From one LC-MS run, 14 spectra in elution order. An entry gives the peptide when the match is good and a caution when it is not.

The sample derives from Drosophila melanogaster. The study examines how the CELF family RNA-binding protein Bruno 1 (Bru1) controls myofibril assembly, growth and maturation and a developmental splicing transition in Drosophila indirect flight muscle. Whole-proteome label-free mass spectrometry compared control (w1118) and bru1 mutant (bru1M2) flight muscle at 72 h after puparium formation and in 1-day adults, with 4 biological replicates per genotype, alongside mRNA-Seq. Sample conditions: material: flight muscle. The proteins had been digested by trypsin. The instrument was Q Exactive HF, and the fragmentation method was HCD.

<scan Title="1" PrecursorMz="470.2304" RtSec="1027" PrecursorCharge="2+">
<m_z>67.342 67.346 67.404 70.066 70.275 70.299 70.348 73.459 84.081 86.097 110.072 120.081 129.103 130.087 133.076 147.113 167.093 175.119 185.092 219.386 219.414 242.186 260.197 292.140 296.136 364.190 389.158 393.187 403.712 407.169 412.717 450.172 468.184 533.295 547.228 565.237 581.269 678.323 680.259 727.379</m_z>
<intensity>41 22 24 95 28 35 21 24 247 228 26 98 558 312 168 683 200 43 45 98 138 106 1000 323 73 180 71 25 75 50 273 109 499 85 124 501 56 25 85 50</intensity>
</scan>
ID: DPH[Carbamidomethyl]TGDIK, 75%
Assignments: 70.066 -> Imm-P, 84.081 -> Imm-K-17, 86.097 -> Imm-L/I, 110.072 -> Imm-H, 129.103 -> y1-18, 130.087 -> y1-17, 147.113 -> y1, 185.092 -> a2, 242.186 -> y2-18, 260.197 -> y2, 292.140 -> internal PH[Carbamidomethyl], 296.136 -> internal H[Carbamidomethyl]T, 364.190 -> y6^2, 389.158 -> b3-18, 393.187 -> internal PH[Carbamidomethyl]T, 403.712 -> y7-18^2, 407.169 -> b3, 412.717 -> y7^2, 468.184 -> internal H[Carbamidomethyl]TGD, 533.295 -> y5, 547.228 -> b5-18, 565.237 -> b5, 678.323 -> internal PH[Carbamidomethyl]TGDI, 680.259 -> b6, 727.379 -> y6

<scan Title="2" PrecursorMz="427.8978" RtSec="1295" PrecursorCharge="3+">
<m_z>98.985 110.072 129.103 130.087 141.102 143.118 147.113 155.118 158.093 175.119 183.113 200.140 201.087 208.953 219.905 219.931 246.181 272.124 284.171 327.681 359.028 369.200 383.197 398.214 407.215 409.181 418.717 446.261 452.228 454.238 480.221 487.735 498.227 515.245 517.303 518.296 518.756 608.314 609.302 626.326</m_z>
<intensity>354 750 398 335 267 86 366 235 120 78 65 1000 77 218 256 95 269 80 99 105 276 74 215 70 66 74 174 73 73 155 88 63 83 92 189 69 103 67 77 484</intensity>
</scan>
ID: KAEE[Carbamidomethyl]LHAAEVK, 35%; or KAE[Carbamidomethyl]ELHAAEVK, 30%
The site of the modification is ambiguous.
Assignments under the best match: 110.072 -> Imm-H, 129.103 -> y1-18, 130.087 -> y1-17, 147.113 -> y1, 183.113 -> b2-17, 200.140 -> b2, 201.087 -> internal AE, 246.181 -> y2, 272.124 -> internal AAE, 327.681 -> y6^2, 383.197 -> b6^2, 409.181 -> internal HAAE, 418.717 -> b7^2, 446.261 -> y4, 454.238 -> b8^2, 515.245 -> b4, 517.303 -> y5, 518.756 -> b9^2

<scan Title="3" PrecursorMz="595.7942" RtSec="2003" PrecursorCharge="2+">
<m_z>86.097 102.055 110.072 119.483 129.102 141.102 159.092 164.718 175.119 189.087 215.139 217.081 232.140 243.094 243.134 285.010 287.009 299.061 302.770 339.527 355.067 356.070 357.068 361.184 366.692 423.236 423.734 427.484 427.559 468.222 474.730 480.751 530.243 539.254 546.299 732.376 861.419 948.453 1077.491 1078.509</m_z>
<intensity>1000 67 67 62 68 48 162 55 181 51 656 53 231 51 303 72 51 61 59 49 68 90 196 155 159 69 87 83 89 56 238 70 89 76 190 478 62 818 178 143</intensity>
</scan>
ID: IESEWK[Carbamidomethyl]EGR, 75%
Assignments: 86.097 -> Imm-L/I, 102.055 -> Imm-E, 159.092 -> Imm-W, 175.119 -> y1, 189.087 -> internal ES-28, 215.139 -> a2, 217.081 -> internal ES, 232.140 -> y2, 243.134 -> b2, 361.184 -> y3, 366.692 -> y5^2, 474.730 -> y7^2, 530.243 -> y8-18^2, 539.254 -> y8^2, 546.299 -> y4, 732.376 -> y5, 861.419 -> y6, 948.453 -> y7, 1077.491 -> y8

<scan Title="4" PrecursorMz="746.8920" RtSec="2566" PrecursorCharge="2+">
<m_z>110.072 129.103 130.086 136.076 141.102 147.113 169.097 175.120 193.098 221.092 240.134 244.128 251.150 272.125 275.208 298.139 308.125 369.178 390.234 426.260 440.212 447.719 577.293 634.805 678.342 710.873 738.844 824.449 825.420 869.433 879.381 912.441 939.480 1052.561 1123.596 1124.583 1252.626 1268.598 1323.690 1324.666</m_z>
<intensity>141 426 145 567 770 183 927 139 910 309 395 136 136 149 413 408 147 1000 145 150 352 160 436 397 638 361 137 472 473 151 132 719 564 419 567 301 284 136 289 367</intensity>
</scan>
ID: APAEAIDGTYIDKK picked at isotope +1, 99%
Modified residues: none; Intensity explained: 60%
Assignments: 129.103 -> y1-18, 130.086 -> y1-17, 136.076 -> Imm-Y, 141.102 -> a2, 147.113 -> y1, 169.097 -> b2, 240.134 -> b3, 244.128 -> internal DK, 272.125 -> internal AEA, 275.208 -> y2, 298.139 -> internal PAE, 369.178 -> b4, 390.234 -> y3, 440.212 -> b5, 710.873 -> y13^2, 824.449 -> y7, 939.480 -> y8, 1052.561 -> y9, 1123.596 -> y10, 1252.626 -> y11, 1323.690 -> y12

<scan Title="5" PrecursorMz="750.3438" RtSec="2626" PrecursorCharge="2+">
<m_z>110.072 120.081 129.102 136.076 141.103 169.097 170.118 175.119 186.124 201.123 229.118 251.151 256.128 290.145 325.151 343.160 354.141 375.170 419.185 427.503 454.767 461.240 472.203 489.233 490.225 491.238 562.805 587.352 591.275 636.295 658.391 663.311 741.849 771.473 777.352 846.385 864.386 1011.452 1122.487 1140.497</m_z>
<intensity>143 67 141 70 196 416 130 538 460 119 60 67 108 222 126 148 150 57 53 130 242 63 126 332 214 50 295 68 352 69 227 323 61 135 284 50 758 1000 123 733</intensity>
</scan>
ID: SSK[Carbamidomethyl]EFSWTAEDR, 85%
Modified residues: carbamidomethylation on K3; Intensity explained: 60%
Assignments: 120.081 -> Imm-F, 175.119 -> y1, 290.145 -> y2, 343.160 -> b3-17, 419.185 -> y3, 472.203 -> b4-17, 489.233 -> b4, 490.225 -> y4, 591.275 -> y5, 636.295 -> b5, 663.311 -> y10^2, 777.352 -> y6, 864.386 -> y7, 1011.452 -> y8, 1122.487 -> y9-18, 1140.497 -> y9

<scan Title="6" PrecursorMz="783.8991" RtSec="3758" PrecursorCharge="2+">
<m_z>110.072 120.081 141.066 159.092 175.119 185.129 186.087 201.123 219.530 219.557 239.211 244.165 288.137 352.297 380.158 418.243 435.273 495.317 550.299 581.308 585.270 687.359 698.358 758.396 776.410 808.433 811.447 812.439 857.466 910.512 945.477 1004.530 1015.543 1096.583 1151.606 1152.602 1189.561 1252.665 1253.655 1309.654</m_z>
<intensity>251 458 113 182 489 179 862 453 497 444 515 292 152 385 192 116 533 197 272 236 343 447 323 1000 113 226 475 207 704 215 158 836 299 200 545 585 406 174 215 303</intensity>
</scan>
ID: ANAGTFFVAHDIFR picked at isotope +1, 99%
Modified residues: none; Intensity explained: 52%
Assignments: 110.072 -> Imm-H, 120.081 -> Imm-F, 175.119 -> y1, 186.087 -> b2, 418.243 -> y3-17, 435.273 -> y3, 550.299 -> y4, 687.359 -> y5, 758.396 -> y6, 857.466 -> y7, 1004.530 -> y8, 1151.606 -> y9, 1152.602 -> y9 M+1, 1252.665 -> y10, 1309.654 -> y11

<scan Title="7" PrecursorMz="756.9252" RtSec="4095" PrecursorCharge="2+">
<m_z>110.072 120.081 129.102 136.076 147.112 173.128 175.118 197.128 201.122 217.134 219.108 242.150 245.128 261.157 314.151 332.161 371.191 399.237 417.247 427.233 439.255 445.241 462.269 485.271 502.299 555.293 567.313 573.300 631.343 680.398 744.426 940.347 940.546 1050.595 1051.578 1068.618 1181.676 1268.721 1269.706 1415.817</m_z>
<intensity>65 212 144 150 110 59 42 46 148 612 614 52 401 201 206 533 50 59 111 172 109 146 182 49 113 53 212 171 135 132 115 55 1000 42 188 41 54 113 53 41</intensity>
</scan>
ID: PFSLQPVLEQINK, 99%
Modified residues: none; Intensity explained: 85%
Assignments: 120.081 -> Imm-F, 129.102 -> y1-18, 147.112 -> y1, 173.128 -> internal SL-28, 197.128 -> internal PV, 201.122 -> internal SL, 217.134 -> a2, 242.150 -> internal LQ, 245.128 -> b2, 261.157 -> y2, 314.151 -> b3-18, 332.161 -> b3, 371.191 -> internal LEQ, 417.247 -> a4, 427.233 -> b4-18, 439.255 -> internal PVLE, 445.241 -> b4, 462.269 -> y8-17^2, 485.271 -> y4-17, 502.299 -> y4, 555.293 -> b5-18, 567.313 -> internal PVLEQ, 573.300 -> b5, 631.343 -> y5, 680.398 -> internal PVLEQI, 744.426 -> y6, 940.546 -> y8, 1050.595 -> y9-18, 1051.578 -> y9-17, 1068.618 -> y9, 1181.676 -> y10, 1268.721 -> y11, 1415.817 -> y12

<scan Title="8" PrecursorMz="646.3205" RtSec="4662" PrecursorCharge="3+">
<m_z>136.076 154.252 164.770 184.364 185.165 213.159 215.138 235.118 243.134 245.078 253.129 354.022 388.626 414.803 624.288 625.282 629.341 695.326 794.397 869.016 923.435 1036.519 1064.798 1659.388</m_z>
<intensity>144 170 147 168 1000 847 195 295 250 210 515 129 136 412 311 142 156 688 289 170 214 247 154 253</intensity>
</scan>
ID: VLLEAMDELEVAFSHPH, 90%
Modified residues: none; Intensity explained: 70%; Cleavage: one end was not made by the enzyme
Assignments: 185.165 -> a2, 213.159 -> b2, 215.138 -> internal LE-28, 235.118 -> y2-18, 243.134 -> internal LE, 245.078 -> internal DE, 253.129 -> y2, 624.288 -> y5, 695.326 -> y6, 794.397 -> y7, 923.435 -> y8, 1036.519 -> y9

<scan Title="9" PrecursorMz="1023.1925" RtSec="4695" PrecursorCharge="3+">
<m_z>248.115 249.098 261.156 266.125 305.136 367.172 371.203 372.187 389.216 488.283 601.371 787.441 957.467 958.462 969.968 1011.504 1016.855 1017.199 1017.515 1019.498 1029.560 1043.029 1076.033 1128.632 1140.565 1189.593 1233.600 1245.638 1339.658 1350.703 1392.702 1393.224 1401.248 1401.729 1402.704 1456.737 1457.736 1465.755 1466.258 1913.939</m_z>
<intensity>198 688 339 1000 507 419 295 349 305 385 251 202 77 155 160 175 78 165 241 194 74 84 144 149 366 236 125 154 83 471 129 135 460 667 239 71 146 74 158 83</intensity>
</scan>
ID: HQTPIIYEGELQREEDVLEWLVQNK picked at isotope +1, 99%
Modified residues: none; Intensity explained: 72%
Assignments: 248.115 -> b2-18, 249.098 -> b2-17, 261.156 -> y2, 266.125 -> b2, 367.172 -> b3, 371.203 -> y3-18, 372.187 -> y3-17, 389.216 -> y3, 488.283 -> y4, 601.371 -> y5, 787.441 -> y6, 969.968 -> b16^2, 1016.855 -> precursor-18^3, 1017.199 -> precursor-17^3, 1019.498 -> b17^2, 1029.560 -> y8, 1043.029 -> y17^2, 1076.033 -> b18^2, 1128.632 -> y9, 1140.565 -> b19^2, 1233.600 -> b20^2, 1245.638 -> y20^2, 1339.658 -> b22^2, 1350.703 -> y22^2, 1392.702 -> b12-17, 1401.248 -> y23^2, 1456.737 -> y24-17^2

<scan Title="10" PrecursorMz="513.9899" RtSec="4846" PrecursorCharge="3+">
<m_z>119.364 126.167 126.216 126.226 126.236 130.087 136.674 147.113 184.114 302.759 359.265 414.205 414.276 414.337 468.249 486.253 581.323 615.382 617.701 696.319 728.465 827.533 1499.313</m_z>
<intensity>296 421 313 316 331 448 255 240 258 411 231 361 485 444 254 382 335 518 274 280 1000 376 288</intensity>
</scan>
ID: IATEALLVLQQLVK picked at isotope +1, 90%
Modified residues: none; Intensity explained: 44%
Assignments: 130.087 -> y1-17, 147.113 -> y1, 359.265 -> y3, 468.249 -> b5-18, 486.253 -> b5, 581.323 -> b6-18, 615.382 -> y5, 728.465 -> y6, 827.533 -> y7

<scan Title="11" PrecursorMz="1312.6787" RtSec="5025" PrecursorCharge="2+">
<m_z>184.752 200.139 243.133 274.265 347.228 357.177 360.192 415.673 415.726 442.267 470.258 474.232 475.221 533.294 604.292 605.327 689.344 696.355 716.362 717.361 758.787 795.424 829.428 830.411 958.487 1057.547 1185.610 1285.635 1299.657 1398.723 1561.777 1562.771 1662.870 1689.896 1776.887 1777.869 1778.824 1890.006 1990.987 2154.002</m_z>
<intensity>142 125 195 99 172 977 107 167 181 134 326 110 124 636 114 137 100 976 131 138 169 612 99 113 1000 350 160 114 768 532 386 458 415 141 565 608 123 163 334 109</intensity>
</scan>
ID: IENIYTLSQYVNQVYVYGESLK picked at isotope +1, 99%
Modified residues: none; Intensity explained: 72%
Assignments: 243.133 -> b2, 347.228 -> y3, 357.177 -> b3, 442.267 -> a4, 470.258 -> b4, 533.294 -> y5, 696.355 -> y6, 716.362 -> b6-18, 717.361 -> b6-18 M+1, 795.424 -> y7, 958.487 -> y8, 1057.547 -> y9, 1185.610 -> y10, 1299.657 -> y11, 1398.723 -> y12, 1561.777 -> y13, 1562.771 -> y13 M+1, 1776.887 -> y15, 1990.987 -> y17

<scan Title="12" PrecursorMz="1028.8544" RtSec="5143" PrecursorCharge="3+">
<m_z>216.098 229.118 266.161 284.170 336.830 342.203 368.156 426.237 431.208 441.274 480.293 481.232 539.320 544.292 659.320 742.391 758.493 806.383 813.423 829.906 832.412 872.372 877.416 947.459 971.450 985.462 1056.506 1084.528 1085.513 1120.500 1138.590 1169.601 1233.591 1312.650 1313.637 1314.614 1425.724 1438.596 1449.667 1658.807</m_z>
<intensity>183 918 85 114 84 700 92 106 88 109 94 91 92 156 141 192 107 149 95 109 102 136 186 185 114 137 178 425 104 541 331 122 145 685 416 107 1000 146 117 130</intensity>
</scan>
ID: DLLVDEFITHELPLSQINEAFDLM[Oxidation]HK picked at isotope +1, 99%
Modified residues: oxidation on M24; Intensity explained: 77%
Assignments: 216.098 -> internal SQ, 229.118 -> b2, 266.161 -> y2-18, 284.170 -> y2, 342.203 -> b3, 368.156 -> internal THE, 426.237 -> internal PLSQ, 431.208 -> y3, 441.274 -> b4, 480.293 -> y4-64, 539.320 -> internal PLSQI, 544.292 -> y4, 659.320 -> y5, 742.391 -> y6-64, 806.383 -> y6, 813.423 -> y7-64, 829.906 -> y14^2, 832.412 -> b7, 877.416 -> y7, 1056.506 -> y9-64, 1120.500 -> y9, 1169.601 -> y10-64, 1233.591 -> y10, 1312.650 -> b11, 1313.637 -> y22-17^2, 1425.724 -> b12, 1658.807 -> y14

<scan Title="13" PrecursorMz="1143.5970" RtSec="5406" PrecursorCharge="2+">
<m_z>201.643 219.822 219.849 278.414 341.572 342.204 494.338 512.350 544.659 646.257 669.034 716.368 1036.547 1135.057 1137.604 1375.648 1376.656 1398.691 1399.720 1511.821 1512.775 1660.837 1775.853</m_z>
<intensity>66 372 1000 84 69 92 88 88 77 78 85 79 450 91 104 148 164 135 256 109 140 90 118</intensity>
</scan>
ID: FGNNLDILN[Deamidated]FTPASVFNFVR, 35%; or FGNNLDILNFTPASVFNFVR picked at isotope +1, 20%
Either deamidation, or the instrument picked a heavier isotope.
Assignments under the best match: 342.204 -> internal LDI, 1036.547 -> y9, 1135.057 -> precursor-17^2, 1137.604 -> y10, 1399.720 -> y12, 1512.775 -> y13

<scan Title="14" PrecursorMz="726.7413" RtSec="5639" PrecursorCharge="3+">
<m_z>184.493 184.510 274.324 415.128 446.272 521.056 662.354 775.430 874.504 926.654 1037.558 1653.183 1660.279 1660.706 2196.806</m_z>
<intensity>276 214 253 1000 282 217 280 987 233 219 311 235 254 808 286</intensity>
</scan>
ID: FVSPLLPLC[Carbamidomethyl]LYVITDALSR picked at isotope +1, 90%
Modified residues: carbamidomethylation on C9; Intensity explained: 36%
Assignments: 446.272 -> y4, 662.354 -> y6, 775.430 -> y7, 874.504 -> y8, 1037.558 -> y9